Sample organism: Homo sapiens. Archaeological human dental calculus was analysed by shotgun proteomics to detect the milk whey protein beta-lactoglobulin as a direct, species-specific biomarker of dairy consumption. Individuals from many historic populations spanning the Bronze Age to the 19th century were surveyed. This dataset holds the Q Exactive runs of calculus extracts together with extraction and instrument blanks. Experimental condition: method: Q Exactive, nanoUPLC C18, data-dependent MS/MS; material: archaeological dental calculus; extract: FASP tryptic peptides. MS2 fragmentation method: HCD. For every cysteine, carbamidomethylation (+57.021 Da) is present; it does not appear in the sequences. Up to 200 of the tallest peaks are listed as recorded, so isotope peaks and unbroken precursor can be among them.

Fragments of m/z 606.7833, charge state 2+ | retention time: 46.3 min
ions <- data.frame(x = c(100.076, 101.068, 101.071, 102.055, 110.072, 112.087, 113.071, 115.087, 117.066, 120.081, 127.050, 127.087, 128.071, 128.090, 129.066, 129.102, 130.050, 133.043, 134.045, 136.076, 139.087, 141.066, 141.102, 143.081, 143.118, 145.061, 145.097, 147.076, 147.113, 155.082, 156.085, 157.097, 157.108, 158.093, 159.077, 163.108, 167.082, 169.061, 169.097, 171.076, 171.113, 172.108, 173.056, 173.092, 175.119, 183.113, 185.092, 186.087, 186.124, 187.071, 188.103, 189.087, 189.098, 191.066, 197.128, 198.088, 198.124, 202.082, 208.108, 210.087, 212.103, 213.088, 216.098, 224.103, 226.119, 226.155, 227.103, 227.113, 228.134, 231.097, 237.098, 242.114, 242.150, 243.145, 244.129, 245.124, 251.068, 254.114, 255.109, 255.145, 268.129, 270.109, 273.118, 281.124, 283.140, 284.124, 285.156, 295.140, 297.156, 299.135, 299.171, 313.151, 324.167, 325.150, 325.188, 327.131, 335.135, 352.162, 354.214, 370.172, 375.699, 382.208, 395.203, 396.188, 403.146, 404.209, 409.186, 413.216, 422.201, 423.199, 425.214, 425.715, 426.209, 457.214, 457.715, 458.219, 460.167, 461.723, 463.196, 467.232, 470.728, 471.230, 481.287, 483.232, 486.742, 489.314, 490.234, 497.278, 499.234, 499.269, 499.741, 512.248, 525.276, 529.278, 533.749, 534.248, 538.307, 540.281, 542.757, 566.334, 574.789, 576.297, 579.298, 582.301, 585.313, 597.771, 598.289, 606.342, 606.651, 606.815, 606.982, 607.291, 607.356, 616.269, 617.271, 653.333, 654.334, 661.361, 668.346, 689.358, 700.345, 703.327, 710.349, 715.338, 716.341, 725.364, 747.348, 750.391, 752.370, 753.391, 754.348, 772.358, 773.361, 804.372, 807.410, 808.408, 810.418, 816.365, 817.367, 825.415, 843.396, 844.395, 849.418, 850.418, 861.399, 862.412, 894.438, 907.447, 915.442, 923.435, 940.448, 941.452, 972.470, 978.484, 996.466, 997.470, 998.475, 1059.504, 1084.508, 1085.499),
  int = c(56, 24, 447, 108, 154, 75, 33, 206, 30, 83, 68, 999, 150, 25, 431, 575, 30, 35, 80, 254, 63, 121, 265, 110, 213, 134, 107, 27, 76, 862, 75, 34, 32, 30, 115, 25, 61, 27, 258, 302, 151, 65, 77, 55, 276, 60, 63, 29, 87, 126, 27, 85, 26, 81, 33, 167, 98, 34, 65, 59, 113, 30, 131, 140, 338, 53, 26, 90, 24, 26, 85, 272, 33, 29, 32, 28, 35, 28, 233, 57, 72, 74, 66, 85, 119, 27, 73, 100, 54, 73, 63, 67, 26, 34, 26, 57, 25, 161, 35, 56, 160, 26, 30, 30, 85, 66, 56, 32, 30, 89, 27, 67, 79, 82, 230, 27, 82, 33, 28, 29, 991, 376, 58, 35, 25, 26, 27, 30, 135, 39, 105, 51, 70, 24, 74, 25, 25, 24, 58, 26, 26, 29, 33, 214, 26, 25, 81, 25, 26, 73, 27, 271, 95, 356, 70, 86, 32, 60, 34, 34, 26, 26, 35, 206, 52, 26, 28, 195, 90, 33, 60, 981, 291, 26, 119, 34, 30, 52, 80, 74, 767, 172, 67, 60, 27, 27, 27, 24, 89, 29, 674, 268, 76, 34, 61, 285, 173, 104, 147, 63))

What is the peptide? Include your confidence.
GASGPAGVRGPN(deam)GD - 99%

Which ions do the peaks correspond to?
| m/z | ion |
|---|---|
| 101.071 | a2 |
| 112.087 | Imm-R-NH3 |
| 129.066 | b2 |
| 134.045 | y1 |
| 173.056 | y2-H2O |
| 188.103 | a3 |
| 191.066 | y2 |
| 198.088 | b3-H2O |
| 216.098 | b3 |
| 224.103 | int(SGP-H2O) |
| 226.119 | int(GPA) |
| 228.134 | int(AGV) |
| 242.114 | int(SGP) |
| 245.124 | a4 |
| 255.109 | b4-H2O |
| 270.109 | int(GPN(deam)) |
| 273.118 | b4 |
| 283.140 | int(GPAG) |
| 313.151 | int(ASGP) |
| 325.188 | int(PAGV) |
| 327.131 | int(GPN(deam)G) |
| 352.162 | b5-H2O |
| 370.172 | b5 |
| 403.146 | y4 |
| 422.201 | y9 2+ |
| 423.199 | b6-H2O |
| 426.209 | int(RGPN(deam)) |
| 460.167 | y5 |
| 461.723 | y10-H2O 2+ |
| 470.728 | y10 2+ |
| 471.230 | y10 2+ 13C |
| 481.287 | int(PAGVR) |
| 490.234 | y11-H2O 2+ |
| 499.234 | y11 2+ |
| 533.749 | y12-H2O 2+ |
| 534.248 | y12-H2O 2+ 13C |
| 538.307 | int(PAGVRG) |
| 542.757 | y12 2+ |
| 616.269 | y6 |
| 617.271 | y6 13C |
| 715.338 | y7 |
| 716.341 | y7 13C |
| 754.348 | y8-H2O |
| 772.358 | y8 |
| 773.361 | y8 13C |
| 810.418 | b10 |
| 843.396 | y9 |
| 844.395 | y9 13C |
| 940.448 | y10 |
| 941.452 | y10 13C |
| 997.470 | y11 |
| 998.475 | y11 13C |
| 1084.508 | y12 |

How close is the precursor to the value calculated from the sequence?
The calculated value is m/z 606.7838, and the resulting error is -0.8 ppm.

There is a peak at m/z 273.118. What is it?
m/z 273.118: b4, the first 4 residues (GASG), charge 1+.